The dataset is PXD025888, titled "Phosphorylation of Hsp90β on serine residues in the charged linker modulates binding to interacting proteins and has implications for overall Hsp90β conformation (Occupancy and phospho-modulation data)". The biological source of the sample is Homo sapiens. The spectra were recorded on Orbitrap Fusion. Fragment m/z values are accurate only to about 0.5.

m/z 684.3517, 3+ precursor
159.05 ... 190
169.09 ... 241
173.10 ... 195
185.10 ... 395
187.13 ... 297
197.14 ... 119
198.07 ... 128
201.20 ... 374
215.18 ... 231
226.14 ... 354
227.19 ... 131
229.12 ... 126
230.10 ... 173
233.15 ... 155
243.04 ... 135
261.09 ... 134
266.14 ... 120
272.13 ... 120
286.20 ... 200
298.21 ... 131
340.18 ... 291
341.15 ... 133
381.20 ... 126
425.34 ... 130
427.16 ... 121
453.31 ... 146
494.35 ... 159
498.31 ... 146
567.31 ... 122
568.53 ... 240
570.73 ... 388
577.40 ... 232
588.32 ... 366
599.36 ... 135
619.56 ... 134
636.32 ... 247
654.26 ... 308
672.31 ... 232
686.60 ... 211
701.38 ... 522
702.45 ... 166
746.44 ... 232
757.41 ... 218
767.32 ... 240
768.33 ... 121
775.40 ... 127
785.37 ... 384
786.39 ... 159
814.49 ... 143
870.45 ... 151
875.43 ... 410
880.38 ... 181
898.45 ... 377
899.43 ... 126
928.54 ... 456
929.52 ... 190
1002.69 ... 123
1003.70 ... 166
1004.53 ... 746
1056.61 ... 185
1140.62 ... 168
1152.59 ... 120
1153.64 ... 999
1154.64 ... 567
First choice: HSSDASSLLPQNILSQTSR[+10.0083] (99%)
Elemental formula: C78[13C]6H141N23[15N]4O32; Intensity explained: 48%; Protein's organism: Homo sapiens; Observed mass: 2050.033 Da; Order not shown by the fragments: H1-S3, A5-S7, S15-Q16
Marked peaks: 185.10 [y1] | 187.13 [y3++] | 197.14 [a2] | 272.13 [y2] | 427.16 [b4] | 498.31 [b5 or b10++] | 567.31 [b6-H2O] | 577.40 [y10++] | 588.32 [y5] | 619.56 [b12++] | 654.26 [b7-H2O] | 672.31 [b7] | 701.38 [y6] | 702.45 [y6 isotope] | 757.41 [a8] | 785.37 [b8] | 786.39 [b8 isotope] | 814.49 [y7] | 870.45 [y16++] | 898.45 [b9] | 899.43 [b9 isotope] | 928.54 [y8] | 929.52 [y8 isotope] | 1056.61 [y9] | 1153.64 [y10] | 1154.64 [y10 isotope]